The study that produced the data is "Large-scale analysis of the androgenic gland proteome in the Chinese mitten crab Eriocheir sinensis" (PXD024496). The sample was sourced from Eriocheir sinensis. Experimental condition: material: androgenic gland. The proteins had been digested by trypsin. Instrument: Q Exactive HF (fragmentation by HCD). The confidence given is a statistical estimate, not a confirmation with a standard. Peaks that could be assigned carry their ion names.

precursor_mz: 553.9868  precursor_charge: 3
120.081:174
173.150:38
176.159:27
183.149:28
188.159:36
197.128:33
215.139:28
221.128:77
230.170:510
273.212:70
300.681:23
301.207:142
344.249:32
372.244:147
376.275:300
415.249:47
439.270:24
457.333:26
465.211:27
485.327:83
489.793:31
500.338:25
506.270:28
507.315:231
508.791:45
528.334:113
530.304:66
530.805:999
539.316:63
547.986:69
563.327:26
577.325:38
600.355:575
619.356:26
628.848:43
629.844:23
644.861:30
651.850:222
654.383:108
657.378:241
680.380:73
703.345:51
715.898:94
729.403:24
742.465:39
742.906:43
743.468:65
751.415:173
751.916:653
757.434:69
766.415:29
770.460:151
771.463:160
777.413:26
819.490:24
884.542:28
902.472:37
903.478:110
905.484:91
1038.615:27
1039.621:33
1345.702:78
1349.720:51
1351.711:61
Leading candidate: not identified